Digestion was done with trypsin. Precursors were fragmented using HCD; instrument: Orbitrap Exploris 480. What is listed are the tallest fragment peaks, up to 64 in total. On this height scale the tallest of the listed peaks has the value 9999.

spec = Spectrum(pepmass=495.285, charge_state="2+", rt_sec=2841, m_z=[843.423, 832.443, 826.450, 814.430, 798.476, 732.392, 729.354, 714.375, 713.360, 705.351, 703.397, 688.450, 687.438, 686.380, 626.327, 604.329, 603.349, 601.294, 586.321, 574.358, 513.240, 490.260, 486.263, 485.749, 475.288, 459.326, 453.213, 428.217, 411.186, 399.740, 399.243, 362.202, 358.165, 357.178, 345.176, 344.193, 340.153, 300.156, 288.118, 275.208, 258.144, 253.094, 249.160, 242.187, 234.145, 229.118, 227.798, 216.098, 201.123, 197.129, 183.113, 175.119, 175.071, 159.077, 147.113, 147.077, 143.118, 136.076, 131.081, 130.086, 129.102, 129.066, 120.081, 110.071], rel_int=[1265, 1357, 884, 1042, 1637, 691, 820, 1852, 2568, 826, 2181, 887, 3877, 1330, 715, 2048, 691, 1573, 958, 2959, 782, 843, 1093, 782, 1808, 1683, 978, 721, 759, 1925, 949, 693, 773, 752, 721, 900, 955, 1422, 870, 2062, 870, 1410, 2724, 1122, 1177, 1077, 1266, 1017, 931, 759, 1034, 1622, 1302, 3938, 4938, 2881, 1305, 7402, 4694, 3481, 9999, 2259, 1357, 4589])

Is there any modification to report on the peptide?
No.

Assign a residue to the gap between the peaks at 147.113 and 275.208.
They sit 128.095 apart, and that matches lysine (K) (residue mass 128.095).

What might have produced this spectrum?
* SSQLDALKK (prob. 99%)

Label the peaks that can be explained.
129.10,y1-H2O
130.09,y1-NH3
147.08,a2
147.11,y1
175.07,b2
275.21,y2
300.16,int(LDA)
357.18,int(QLD)
399.24,y7-H2O++
399.74,y7-NH3++
428.22,int(QLDA)
459.33,y4
574.36,y5
687.44,y6
798.48,y7-NH3

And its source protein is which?
Endoplasmic reticulum metallopeptidase 1 (Ermp1, Q3UVK0), residues 870 to 878.

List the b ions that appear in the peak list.
b2.

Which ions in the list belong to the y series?
y1, y2, y4, y5 and y6.

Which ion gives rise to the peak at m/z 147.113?
The ion at m/z 147.113 is y1, corresponding to the last residue (K), charge 1+.